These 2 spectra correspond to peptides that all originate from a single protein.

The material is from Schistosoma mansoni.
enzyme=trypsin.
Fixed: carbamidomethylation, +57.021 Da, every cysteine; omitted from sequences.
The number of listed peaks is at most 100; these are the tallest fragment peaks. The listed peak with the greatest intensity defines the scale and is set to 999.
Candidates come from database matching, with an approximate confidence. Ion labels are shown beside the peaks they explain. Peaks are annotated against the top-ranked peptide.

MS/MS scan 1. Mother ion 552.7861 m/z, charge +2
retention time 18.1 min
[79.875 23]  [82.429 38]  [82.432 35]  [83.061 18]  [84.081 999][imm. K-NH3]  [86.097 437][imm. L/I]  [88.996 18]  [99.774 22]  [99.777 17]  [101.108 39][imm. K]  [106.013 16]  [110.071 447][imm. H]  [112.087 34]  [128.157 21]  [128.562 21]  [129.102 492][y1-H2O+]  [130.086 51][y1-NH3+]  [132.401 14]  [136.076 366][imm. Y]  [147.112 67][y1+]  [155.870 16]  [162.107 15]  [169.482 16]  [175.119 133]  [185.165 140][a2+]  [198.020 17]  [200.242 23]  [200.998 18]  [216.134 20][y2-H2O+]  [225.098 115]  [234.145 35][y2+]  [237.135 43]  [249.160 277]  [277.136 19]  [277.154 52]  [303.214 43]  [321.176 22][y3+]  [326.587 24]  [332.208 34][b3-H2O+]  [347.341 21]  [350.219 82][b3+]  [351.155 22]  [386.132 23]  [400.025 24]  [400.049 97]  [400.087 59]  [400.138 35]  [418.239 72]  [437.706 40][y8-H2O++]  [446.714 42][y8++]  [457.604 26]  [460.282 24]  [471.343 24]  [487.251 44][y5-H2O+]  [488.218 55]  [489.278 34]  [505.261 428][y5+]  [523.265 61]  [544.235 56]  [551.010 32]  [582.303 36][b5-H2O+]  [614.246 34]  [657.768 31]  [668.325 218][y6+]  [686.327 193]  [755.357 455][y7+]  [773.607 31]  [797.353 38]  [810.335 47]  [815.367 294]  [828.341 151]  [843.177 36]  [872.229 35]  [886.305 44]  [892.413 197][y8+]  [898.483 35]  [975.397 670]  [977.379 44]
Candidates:
1) IVHSYPSSSK (99%)
Another precursor seems to contribute: KCEYYQGR, 2+, precursor 552.25. Ions: y1+ 175.119, y4+ 523.265, y5+ 686.327, y6+ 815.367, y7+ 975.397

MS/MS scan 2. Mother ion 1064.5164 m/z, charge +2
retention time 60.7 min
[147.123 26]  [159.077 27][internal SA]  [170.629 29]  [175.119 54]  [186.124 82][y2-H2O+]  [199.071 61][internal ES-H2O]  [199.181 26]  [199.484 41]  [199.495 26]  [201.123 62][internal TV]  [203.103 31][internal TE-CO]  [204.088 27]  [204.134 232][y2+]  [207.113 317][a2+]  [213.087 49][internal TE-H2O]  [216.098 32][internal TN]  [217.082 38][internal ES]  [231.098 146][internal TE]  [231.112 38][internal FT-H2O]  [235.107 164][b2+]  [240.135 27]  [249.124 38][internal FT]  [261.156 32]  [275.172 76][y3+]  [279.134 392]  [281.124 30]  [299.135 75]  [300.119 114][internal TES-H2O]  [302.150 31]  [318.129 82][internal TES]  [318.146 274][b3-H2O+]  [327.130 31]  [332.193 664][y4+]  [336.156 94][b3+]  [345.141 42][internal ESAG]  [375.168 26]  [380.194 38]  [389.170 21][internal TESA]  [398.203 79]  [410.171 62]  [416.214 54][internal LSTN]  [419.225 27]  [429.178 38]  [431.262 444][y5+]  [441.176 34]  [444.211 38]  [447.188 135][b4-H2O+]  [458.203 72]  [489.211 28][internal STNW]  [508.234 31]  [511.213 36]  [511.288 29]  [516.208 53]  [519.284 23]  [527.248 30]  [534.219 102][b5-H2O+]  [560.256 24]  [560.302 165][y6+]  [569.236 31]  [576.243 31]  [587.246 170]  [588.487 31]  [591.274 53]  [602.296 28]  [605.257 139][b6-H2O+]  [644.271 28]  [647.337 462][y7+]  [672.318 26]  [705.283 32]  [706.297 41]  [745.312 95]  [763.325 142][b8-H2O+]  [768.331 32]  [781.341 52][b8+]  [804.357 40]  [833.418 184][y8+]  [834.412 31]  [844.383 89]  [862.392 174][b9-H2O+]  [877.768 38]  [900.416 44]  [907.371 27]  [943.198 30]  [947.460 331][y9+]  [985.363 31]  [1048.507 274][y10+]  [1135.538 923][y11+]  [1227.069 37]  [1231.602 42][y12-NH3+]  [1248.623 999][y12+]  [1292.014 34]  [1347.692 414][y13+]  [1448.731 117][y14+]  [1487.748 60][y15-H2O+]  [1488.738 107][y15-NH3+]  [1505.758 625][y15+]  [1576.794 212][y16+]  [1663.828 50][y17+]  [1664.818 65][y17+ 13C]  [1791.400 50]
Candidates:
1) SFTESAGTVLSTNWSEVGAGK (99%)

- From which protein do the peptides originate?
  Putative chaperone binding protein (A0A3Q0KC80).

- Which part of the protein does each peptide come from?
  IVHSYPSSSK (111-120), SFTESAGTVLSTNWSEVGAGK (164-184).

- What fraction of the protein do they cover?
  Coverage = 31/200 residues = 16%.